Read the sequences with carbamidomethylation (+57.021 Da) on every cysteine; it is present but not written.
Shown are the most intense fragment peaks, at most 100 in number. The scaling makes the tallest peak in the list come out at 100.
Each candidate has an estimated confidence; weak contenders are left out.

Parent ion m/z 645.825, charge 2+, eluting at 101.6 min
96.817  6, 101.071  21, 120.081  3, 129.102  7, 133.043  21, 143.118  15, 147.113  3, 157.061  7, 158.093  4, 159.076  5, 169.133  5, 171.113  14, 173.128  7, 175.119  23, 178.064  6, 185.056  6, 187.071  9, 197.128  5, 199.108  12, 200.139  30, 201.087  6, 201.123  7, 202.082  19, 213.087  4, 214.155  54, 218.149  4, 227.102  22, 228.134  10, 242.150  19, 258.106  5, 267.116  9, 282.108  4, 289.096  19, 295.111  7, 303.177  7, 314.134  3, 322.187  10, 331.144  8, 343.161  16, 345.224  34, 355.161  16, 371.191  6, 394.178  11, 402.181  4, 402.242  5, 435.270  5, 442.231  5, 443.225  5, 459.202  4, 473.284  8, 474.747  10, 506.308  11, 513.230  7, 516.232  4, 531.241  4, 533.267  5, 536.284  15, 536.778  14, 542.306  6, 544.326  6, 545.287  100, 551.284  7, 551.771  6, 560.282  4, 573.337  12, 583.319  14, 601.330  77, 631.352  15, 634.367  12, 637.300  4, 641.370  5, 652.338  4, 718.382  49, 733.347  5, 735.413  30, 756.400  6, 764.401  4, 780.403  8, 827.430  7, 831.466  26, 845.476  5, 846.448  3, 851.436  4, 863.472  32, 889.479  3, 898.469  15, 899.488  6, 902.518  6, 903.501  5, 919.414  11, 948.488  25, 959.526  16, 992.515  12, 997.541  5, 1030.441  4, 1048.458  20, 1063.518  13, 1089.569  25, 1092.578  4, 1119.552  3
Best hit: SNPEQTQALFR, probability 0.99
Mods: none; Theoretical neutral mass: 1289.6364 Da
Fragment annotation: 101.071 (Imm-Q), 120.081 (Imm-F), 158.093 (y1-NH3), 175.119 (y1), 185.056 (b2-NH3), 202.082 (b2), 282.108 (b3-NH3), 322.187 (y2), 355.161 (internal PEQ), 435.270 (y3), 506.308 (y4), 536.284 (y9-H2O++), 536.778 (y9-NH3++), 545.287 (y9++), 634.367 (y5), 718.382 (y6-NH3), 735.413 (y6), 846.448 (y7-NH3), 863.472 (y7), 992.515 (y8), 1089.569 (y9)

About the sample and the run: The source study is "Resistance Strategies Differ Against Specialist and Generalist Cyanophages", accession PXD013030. Conditions of this sample: organism: Synechococcus; treatment: uninfected. Protein digestion was performed with trypsin. Spectra were acquired by HCD fragmentation; the instrument was Q Exactive.